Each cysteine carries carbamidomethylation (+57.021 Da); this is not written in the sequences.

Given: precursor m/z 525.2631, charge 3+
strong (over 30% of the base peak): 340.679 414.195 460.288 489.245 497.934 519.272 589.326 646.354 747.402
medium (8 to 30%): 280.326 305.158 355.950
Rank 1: VRHDTAM(+15.99)TGEATLR (confidence 0.90)
Formula: C63H108N22O23S | Intensity explained: 70% | Bonds covered: 6 of 13 | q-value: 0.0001 | Measured neutral mass: 1572.767 Da | Order taken from the database: V1-T5, A11-R14
Annotation:
- b5²⁺, 305.158
- b6²⁺, 340.679
- b7²⁺, 414.195
- y4, 460.288
- y5, 589.326
- y6, 646.354
- y7, 747.402

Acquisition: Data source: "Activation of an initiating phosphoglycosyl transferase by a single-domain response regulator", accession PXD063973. Species of origin: Myxococcus xanthus DK 1622. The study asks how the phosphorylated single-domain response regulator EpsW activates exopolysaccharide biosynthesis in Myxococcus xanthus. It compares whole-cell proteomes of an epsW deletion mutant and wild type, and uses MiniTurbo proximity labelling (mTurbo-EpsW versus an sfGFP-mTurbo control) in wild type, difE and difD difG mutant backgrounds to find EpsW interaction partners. The sample: strain: DK1622 background; material: cells. Digest: trypsin. Precursors were fragmented using HCD; instrument: Orbitrap Exploris 480.